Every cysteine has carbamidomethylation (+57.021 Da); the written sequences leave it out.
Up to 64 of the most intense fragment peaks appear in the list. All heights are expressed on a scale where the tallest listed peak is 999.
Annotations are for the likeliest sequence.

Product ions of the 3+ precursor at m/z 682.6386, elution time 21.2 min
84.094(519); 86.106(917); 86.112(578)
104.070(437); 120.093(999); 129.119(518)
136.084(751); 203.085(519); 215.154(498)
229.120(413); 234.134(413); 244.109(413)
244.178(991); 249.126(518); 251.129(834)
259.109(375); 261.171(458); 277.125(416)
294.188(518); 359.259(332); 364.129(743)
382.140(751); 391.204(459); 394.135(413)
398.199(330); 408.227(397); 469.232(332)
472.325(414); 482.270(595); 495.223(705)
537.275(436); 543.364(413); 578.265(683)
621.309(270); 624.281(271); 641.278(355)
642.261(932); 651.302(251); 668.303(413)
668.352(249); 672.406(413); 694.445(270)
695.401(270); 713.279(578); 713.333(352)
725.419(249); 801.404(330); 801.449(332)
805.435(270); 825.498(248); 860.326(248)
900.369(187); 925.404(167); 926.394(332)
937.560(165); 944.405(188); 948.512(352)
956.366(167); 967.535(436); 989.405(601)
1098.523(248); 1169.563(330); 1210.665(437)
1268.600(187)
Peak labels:
  294.188 y2 +FK
  408.227 y3 +N
  537.275 y4 +E
  668.303 y5 +M
  944.405 y7 +EF
  382.140 b3 +DEH
  495.223 b4 +L
  642.261 b5 +M[Oxidation]
  713.279 b6 +A
  860.326 b7 +F
  989.405 b8 +E
  391.204 y3-NH3
  651.302 y5-NH3
  926.394 y7-H2O
  1169.563 y9-NH3
  364.129 b3-H2O
  578.265 b5-CH4SO
  925.404 b8-CH4SO
  469.232 internal-HLM[Oxidation]A
Putative peptide: DEHLM[Oxidation]AFELEFMENFK (99%)
PTMs: oxidation on M5; Mass error: +1.4 ppm; Matched intensity: 32%; Bonds covered: 11 of 15; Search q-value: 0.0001; Residues whose order the peaks leave open: D1-H3, E10-F11, F15-K16

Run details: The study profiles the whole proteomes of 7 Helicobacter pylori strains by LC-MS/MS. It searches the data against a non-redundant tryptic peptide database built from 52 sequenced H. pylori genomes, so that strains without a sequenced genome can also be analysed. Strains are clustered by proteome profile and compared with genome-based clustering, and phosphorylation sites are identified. Sample details: organism: Helicobacter pylori. The proteins underwent trypsin digestion.